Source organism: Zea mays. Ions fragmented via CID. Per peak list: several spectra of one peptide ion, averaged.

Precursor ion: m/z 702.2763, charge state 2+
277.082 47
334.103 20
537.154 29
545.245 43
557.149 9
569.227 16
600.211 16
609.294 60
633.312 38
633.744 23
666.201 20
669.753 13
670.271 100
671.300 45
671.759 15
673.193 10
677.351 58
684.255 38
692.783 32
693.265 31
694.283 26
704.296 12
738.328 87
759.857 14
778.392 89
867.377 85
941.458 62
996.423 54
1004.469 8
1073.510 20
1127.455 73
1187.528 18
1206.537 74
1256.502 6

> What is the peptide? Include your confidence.
M(ox)EMEEEFDATR (prob. 0.99)

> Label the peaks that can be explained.
y5 609.294
y6 738.328
y7 867.377
y8 996.423
y9 1127.455
y10 1256.502
b2 277.082
b4 537.154
b5 666.201
precursor-CH4SO 2+ 670.271
precursor-H2O 2+ 693.265

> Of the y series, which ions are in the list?
y5, y6, y7, y8, y9 and y10.

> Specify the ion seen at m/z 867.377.
The peak at m/z 867.377 is y7: the last 7 residues (EEFDATR), charge 1+.